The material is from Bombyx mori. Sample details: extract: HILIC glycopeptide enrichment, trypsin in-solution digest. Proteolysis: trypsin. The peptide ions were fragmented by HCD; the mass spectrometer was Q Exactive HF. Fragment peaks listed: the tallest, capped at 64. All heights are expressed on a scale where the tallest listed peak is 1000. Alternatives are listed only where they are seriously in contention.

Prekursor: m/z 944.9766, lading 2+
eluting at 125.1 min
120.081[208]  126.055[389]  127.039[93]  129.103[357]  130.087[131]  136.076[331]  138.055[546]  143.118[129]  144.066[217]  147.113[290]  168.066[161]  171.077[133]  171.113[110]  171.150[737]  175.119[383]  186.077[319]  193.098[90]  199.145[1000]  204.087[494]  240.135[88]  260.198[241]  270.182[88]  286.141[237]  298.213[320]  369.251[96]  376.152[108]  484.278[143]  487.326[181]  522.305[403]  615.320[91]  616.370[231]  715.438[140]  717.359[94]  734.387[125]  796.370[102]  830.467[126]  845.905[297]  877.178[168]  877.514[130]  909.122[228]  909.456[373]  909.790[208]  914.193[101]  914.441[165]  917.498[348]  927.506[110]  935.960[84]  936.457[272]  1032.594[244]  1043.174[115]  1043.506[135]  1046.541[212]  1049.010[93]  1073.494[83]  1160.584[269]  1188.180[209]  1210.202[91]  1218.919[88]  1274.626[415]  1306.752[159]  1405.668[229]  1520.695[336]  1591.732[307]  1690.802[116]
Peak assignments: 147.113 is y1, 260.198 is y2, 487.326 is y4, 616.370 is y5, 715.438 is y6, 830.467 is y7, 917.498 is y8, 1046.541 is y9, 1160.584 is y10, 1274.626 is y11, 1405.668 is y12, 1520.695 is y13, 1591.732 is y14, 796.370 is y14 2+, 1690.802 is y15, 845.905 is y15 2+, 199.145 is b2, 298.213 is b3, 369.251 is b4, 484.278 is b5, 615.320 is b6, 129.103 is y1-H2O, 130.087 is y1-NH3, 171.150 is a2, 935.960 is prec-H2O 2+, 936.457 is prec-NH3 2+, 143.118 is VA-CO internal, 171.113 is VA internal, 270.182 is VVA internal, 286.141 is VAD internal
What it could be: {"VVVADMNNESDVENIIK": "very strong"}
Molecular formula: C79H133N21O30S; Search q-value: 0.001; Protein match: Short-chain dehydrogenease/reductase 2 (692845, Q2F651); Taxon: Bombyx mori; Peptide ends: one end was not made by the enzyme; Order not fixed by the main ion series: N14-I15